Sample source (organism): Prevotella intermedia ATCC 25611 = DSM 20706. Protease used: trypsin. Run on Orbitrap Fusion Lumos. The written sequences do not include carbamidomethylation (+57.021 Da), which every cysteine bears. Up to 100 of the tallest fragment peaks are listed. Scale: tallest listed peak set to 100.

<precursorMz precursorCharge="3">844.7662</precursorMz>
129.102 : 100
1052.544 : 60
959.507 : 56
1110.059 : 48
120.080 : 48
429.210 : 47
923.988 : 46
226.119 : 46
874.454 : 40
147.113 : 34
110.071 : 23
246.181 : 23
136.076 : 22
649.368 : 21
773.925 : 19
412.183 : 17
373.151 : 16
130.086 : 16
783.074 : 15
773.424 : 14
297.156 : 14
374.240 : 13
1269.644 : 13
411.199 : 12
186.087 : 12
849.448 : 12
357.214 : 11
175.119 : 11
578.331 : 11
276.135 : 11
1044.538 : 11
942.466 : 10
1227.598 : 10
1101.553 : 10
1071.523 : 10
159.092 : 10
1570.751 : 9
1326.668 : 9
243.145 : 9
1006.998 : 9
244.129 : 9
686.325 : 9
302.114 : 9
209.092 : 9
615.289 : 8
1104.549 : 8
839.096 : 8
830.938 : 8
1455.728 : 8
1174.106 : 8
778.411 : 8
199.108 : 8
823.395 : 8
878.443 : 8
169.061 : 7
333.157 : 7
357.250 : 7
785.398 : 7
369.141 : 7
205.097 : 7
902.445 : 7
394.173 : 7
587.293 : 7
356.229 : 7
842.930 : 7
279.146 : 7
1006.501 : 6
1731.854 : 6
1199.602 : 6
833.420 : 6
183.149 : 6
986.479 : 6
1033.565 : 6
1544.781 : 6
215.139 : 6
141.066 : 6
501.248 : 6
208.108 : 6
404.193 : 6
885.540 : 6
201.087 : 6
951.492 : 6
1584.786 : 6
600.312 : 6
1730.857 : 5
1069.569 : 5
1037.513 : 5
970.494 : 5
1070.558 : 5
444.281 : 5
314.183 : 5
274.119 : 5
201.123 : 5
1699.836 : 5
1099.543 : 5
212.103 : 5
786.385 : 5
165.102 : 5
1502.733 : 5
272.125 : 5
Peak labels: 147.113 [y1 +K], 246.181 [y2 +V], 374.240 [y3 +Q], 578.331 [y5 +GF], 649.368 [y6 +A], 778.411 [y7 +E], 849.448 [y8 +A], 1033.565 [y10 +AL], 773.424 [y14^2], 830.938 [y15^2 +D], 874.454 [y16^2 +S], 923.988 [y17^2 +V], 959.507 [y18^2 +A], 1052.544 [y19^2 +W], 1110.059 [y20^2 +D], 1174.106 [y21^2 +K], 783.074 [y21^3], 186.087 [b2 +AN], 314.183 [b3 +K], 429.210 [b4 +D], 615.289 [b5 +W], 686.325 [b6 +A], 785.398 [b7 +V], 1570.751 [b14], 942.466 [b17^2 +LAE], 1006.501 [b19^2 +AG], 129.102 [y1-18], 130.086 [y1-17], 356.229 [y3-18], 357.214 [y3-17], 1101.553 [y20-17^2], 169.061 [b2-17], 297.156 [b3-17], 411.199 [b4-18], 412.183 [b4-17], 833.420 [b15-18^2], 1071.523 [b20-17^2], 587.293 [a5], 839.096 [parent-17^3], 201.087 [int(AE)], 205.097 [int(GF)], 243.145 [int(NK)], 244.129 [int(KD)], 272.125 [int(AEA)], 274.119 [int(DW-28)], 276.135 [int(FQ)], 302.114 [int(DW)], 333.157 [int(GFQ)], 373.151 [int(DWA)], 404.193 [int(AGFQ)], 501.248 [int(KDWA)], 120.080 [imm. F], 159.092 [imm. W], 773.925 [y14^2 13C], 1006.998 [b19^2 13C]
Potential peptides:
  ANKDWAVSDQIRDALAEAGFQVK (prob. 99%)
Calculated monoisotopic mass: 2531.2769 Da | Explained intensity: 72% | Bond coverage: 18 of 22 | Source protein: Cysteine--tRNA ligase (cysS, A0A2D3LIE1) | Residues: 461-483 | Organism: Prevotella intermedia | Measured neutral mass: 2531.277 Da | Order not shown by the fragments: A1-N2, Q10-D13